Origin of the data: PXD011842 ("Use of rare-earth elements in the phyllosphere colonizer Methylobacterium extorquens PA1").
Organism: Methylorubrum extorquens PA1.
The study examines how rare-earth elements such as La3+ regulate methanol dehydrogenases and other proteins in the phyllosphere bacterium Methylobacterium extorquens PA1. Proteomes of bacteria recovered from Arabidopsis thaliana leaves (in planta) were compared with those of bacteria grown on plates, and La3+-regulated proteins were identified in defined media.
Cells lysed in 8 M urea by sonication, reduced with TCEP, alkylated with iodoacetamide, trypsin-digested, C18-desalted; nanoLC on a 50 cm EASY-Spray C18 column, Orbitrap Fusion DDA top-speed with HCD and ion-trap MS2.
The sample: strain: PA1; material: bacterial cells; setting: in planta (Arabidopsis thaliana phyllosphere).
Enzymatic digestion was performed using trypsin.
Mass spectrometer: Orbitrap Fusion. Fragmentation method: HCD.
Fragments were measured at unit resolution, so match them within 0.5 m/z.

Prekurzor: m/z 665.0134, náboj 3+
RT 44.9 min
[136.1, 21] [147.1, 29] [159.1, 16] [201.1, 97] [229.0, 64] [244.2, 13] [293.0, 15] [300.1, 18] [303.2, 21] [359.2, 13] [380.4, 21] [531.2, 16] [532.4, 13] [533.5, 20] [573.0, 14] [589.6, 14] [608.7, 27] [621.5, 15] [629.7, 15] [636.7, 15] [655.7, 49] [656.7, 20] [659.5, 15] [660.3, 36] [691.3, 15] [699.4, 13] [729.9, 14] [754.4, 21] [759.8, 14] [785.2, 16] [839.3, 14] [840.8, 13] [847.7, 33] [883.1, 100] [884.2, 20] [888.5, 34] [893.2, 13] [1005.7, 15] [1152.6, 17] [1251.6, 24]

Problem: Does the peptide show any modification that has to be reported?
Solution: The answer is no.

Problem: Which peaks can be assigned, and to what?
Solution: 136.1: immonium Y, 147.1: y(1), 201.1: a(2), 229.0: b(2), 300.1: b(3), 303.2: y(2), 380.4: y(6)(2+), 531.2: y(4), 660.3: y(5), 754.4: y(12)(2+), 847.7: y(14)(2+), 883.1: y(15)(2+), 888.5: y(7), 1152.6: y(9), 1251.6: y(10)

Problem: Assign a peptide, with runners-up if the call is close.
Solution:
* DLAEGQKVTYEVEIDRK, probability 0.99

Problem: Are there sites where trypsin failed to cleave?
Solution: 2 missed: after K7 and R16.

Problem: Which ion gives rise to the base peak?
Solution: The ion observed at m/z 883.1 is y(15)(2+). It represents the last 15 residues (AEGQKVTYEVEIDRK), charge 2+.